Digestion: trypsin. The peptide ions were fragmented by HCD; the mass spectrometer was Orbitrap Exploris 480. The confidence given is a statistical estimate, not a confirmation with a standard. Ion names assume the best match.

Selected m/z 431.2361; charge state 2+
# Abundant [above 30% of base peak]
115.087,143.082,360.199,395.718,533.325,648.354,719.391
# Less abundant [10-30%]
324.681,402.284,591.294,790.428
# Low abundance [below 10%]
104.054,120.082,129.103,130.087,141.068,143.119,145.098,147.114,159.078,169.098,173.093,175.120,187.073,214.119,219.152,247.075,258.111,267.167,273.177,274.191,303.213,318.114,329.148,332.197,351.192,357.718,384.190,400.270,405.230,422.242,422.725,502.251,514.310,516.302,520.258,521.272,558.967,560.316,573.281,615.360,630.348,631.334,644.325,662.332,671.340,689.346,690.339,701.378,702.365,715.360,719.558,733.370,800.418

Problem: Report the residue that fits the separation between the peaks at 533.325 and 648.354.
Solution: The interval measures 115.029 and matches aspartate (D), residue mass 115.027.

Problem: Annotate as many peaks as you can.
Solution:
147.114  y1
303.213  y2
402.284  y3
533.325  y4
267.167  y4²⁺
648.354  y5
324.681  y5²⁺
719.391  y6
360.199  y6²⁺
790.428  y7
395.718  y7²⁺
143.082  b2
214.119  b3
329.148  b4
715.360  b7
129.103  y1-H2O
130.087  y1-NH3
516.302  y4-NH3
630.348  y5-H2O
701.378  y6-H2O
702.365  y6-NH3
351.192  y6-H2O²⁺
115.087  a2
422.725  precursor-NH3²⁺
159.078  AD-CO internal
187.073  AD internal
247.075  DM internal
258.111  AAD internal
318.114  ADM internal
502.251  DMVR internal
104.054  imm. M

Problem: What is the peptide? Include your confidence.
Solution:
* AAADMVRK (prob. 99%)